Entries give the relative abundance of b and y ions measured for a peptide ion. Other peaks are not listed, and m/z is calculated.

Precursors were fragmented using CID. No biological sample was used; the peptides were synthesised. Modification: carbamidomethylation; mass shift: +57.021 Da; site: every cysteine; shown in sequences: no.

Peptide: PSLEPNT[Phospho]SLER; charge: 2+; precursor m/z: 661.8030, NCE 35
298.176 ; intensité 70 b3 / 304.162 ; intensité 20 y2 / 343.149 ; intensité 40 y5(2+)
400.171 ; intensité 30 y6(2+) / 417.246 ; intensité 30 y3 / 427.219 ; intensité 440 b4
448.697 ; intensité 90 y7(2+) / 504.278 ; intensité 170 y4 / 513.219 ; intensité 30 y8(2+)
524.271 ; intensité 40 b5 / 569.761 ; intensité 80 y9(2+) / 613.277 ; intensité 999 y10(2+)
638.314 ; intensité 70 b6 / 685.292 ; intensité 10 y5 / 799.335 ; intensité 110 y6
896.387 ; intensité 949 y7 / 1019.445 ; intensité 10 b9 / 1025.430 ; intensité 60 y8
1138.514 ; intensité 50 y9 / 1148.487 ; intensité 20 b10 / 1225.546 ; intensité 40 y10

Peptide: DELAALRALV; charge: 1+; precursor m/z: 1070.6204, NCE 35
358.161 ; intensité 10 b3 / 429.198 ; intensité 10 b4 / 500.235 ; intensité 30 b5
571.393 ; intensité 10 y5 / 613.319 ; intensité 30 b6 / 642.430 ; intensité 20 y6
713.467 ; intensité 20 y7 / 769.420 ; intensité 120 b7 / 826.551 ; intensité 420 y8
840.457 ; intensité 60 b8 / 953.541 ; intensité 150 b9 / 955.594 ; intensité 999 y9

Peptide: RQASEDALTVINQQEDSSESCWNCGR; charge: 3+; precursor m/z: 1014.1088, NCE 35
356.204 ; intensité 30 b3 / 379.675 ; intensité 10 b7(2+) / 392.171 ; intensité 220 y3
426.666 ; intensité 20 y6(2+) / 443.236 ; intensité 30 b4 / 470.182 ; intensité 30 y7(2+)
486.741 ; intensité 60 b9(2+) / 506.214 ; intensité 410 y4 / 536.275 ; intensité 60 b10(2+)
572.279 ; intensité 40 b5 / 578.219 ; intensité 10 y9(2+) / 592.817 ; intensité 50 b11(2+)
621.735 ; intensité 10 y10(2+) / 649.839 ; intensité 50 b12(2+) / 679.248 ; intensité 20 y11(2+)
687.306 ; intensité 170 b6 / 692.293 ; intensité 480 y5 / 713.868 ; intensité 110 b13(2+)
743.770 ; intensité 50 y12(2+) / 758.343 ; intensité 220 b7 / 777.897 ; intensité 90 b14(2+)
807.799 ; intensité 80 y13(2+) / 842.418 ; intensité 300 b15(2+) / 852.324 ; intensité 440 y6
871.427 ; intensité 619 b8 / 899.932 ; intensité 230 b16(2+) / 928.850 ; intensité 350 y15(2+)
939.356 ; intensité 999 y7 / 943.448 ; intensité 210 b17(2+) / 972.474 ; intensité 519 b9
985.392 ; intensité 719 y16(2+) / 986.964 ; intensité 410 b18(2+) / 1034.926 ; intensité 180 y17(2+)
1051.485 ; intensité 360 b19(2+) / 1068.399 ; intensité 300 y8 / 1071.543 ; intensité 689 b10
1085.450 ; intensité 180 y18(2+) / 1095.001 ; intensité 90 b20(2+) / 1141.992 ; intensité 50 y19(2+)
1155.431 ; intensité 350 y9 / 1175.017 ; intensité 130 b21(2+) / 1177.510 ; intensité 110 y20(2+)
1184.627 ; intensité 689 b11 / 1242.463 ; intensité 270 y10 / 1268.056 ; intensité 120 b22(2+)
1298.670 ; intensité 220 b12 / 1299.545 ; intensité 140 y22(2+) / 1325.078 ; intensité 330 b23(2+)
1343.061 ; intensité 40 y23(2+) / 1357.490 ; intensité 340 y11 / 1378.580 ; intensité 30 y24(2+)
1426.729 ; intensité 100 b13 / 1433.604 ; intensité 140 b25(2+) / 1442.609 ; intensité 20 y25(2+)
1486.532 ; intensité 200 y12 / 1554.787 ; intensité 20 b14 / 1614.591 ; intensité 110 y13
1683.830 ; intensité 20 b15 / 1742.649 ; intensité 20 y14 / 1798.857 ; intensité 10 b16
1856.692 ; intensité 130 y15 / 1969.776 ; intensité 60 y16 / 1972.921 ; intensité 20 b18

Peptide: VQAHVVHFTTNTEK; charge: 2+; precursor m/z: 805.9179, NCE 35
276.155 ; intensité 10 y2 / 299.171 ; intensité 30 b3 / 377.203 ; intensité 40 y3
436.230 ; intensité 160 b4 / 491.246 ; intensité 50 y4 / 510.275 ; intensité 20 b9(2+)
535.299 ; intensité 370 b5 / 560.799 ; intensité 10 b10(2+) / 588.306 ; intensité 20 y10(2+)
592.294 ; intensité 90 y5 / 617.820 ; intensité 60 b11(2+) / 634.367 ; intensité 320 b6
656.836 ; intensité 320 y11(2+) / 668.344 ; intensité 70 b12(2+) / 692.354 ; intensité 440 y12(2+)
693.341 ; intensité 230 y6 / 732.865 ; intensité 280 b13(2+) / 756.384 ; intensité 50 y13(2+)
771.426 ; intensité 200 b7 / 840.410 ; intensité 310 y7 / 918.494 ; intensité 190 b8
977.469 ; intensité 779 y8 / 1019.542 ; intensité 100 b9 / 1076.537 ; intensité 999 y9
1120.590 ; intensité 30 b10 / 1175.605 ; intensité 380 y10 / 1234.633 ; intensité 100 b11
1312.664 ; intensité 120 y11 / 1335.680 ; intensité 40 b12 / 1383.702 ; intensité 140 y12
1464.723 ; intensité 60 b13

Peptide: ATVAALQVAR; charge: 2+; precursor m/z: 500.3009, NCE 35
173.092 ; intensité 51 b2 / 175.119 ; intensité 305 y1 / 246.156 ; intensité 440 y2
272.160 ; intensité 186 b3 / 343.198 ; intensité 390 b4 / 345.224 ; intensité 457 y3
364.724 ; intensité 34 y7(2+) / 414.235 ; intensité 914 b5 / 464.782 ; intensité 135 y9(2+)
473.283 ; intensité 999 y4 / 527.319 ; intensité 356 b6 / 586.367 ; intensité 863 y5
655.377 ; intensité 220 b7 / 657.404 ; intensité 931 y6 / 728.441 ; intensité 830 y7
754.446 ; intensité 390 b8 / 825.483 ; intensité 339 b9 / 827.510 ; intensité 288 y8

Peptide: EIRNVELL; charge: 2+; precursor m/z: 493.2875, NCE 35
243.134 ; intensité 40 b2 / 245.186 ; intensité 290 y2 / 371.198 ; intensité 60 b6(2+)
374.229 ; intensité 40 y3 / 399.235 ; intensité 20 b3 / 427.740 ; intensité 999 b7(2+)
587.340 ; intensité 20 y5 / 612.346 ; intensité 90 b5 / 741.389 ; intensité 450 b6
743.441 ; intensité 50 y6 / 854.473 ; intensité 310 b7

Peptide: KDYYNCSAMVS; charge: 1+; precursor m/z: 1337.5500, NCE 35
684.299 ; intensité 30 b5 / 844.329 ; intensité 40 b6 / 931.361 ; intensité 40 b7
1002.399 ; intensité 130 b8 / 1133.439 ; intensité 300 b9 / 1232.507 ; intensité 999 b10

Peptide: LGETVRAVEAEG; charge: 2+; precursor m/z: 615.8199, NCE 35
205.082 ; intensité 40 y2 / 276.119 ; intensité 70 y3 / 300.155 ; intensité 40 b3
401.203 ; intensité 30 b4 / 405.162 ; intensité 130 y4 / 413.743 ; intensité 20 b8(2+)
478.264 ; intensité 60 b9(2+) / 500.271 ; intensité 140 b5 / 504.230 ; intensité 80 y5
513.783 ; intensité 370 b10(2+) / 530.767 ; intensité 40 y10(2+) / 559.278 ; intensité 20 y11(2+)
575.267 ; intensité 30 y6 / 578.304 ; intensité 999 b11(2+) / 656.373 ; intensité 100 b6
727.410 ; intensité 70 b7 / 731.368 ; intensité 100 y7 / 826.478 ; intensité 569 b8
830.437 ; intensité 40 y8 / 931.484 ; intensité 60 y9 / 955.521 ; intensité 390 b9
1026.558 ; intensité 320 b10

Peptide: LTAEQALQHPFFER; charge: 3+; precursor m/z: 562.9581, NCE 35
175.119 ; intensité 10 y1 / 215.139 ; intensité 50 b2 / 348.179 ; intensité 10 y5(2+)
415.219 ; intensité 20 b4 / 416.709 ; intensité 50 y6(2+) / 480.738 ; intensité 20 y7(2+)
496.762 ; intensité 10 b9(2+) / 537.280 ; intensité 70 y8(2+) / 543.277 ; intensité 30 b5
545.288 ; intensité 30 b10(2+) / 572.799 ; intensité 70 y9(2+) / 614.314 ; intensité 10 b6
618.822 ; intensité 20 b11(2+) / 636.828 ; intensité 70 y10(2+) / 692.356 ; intensité 30 b12(2+)
695.351 ; intensité 60 y5 / 701.349 ; intensité 90 y11(2+) / 727.398 ; intensité 20 b7
736.868 ; intensité 999 y12(2+) / 756.878 ; intensité 20 b13(2+) / 787.392 ; intensité 200 y13(2+)
832.410 ; intensité 20 y6

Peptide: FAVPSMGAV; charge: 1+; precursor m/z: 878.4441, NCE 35
377.185 ; intensité 20 y4 / 561.270 ; intensité 999 y6 / 633.307 ; intensité 130 b6
660.339 ; intensité 150 y7 / 690.328 ; intensité 70 b7 / 761.365 ; intensité 390 b8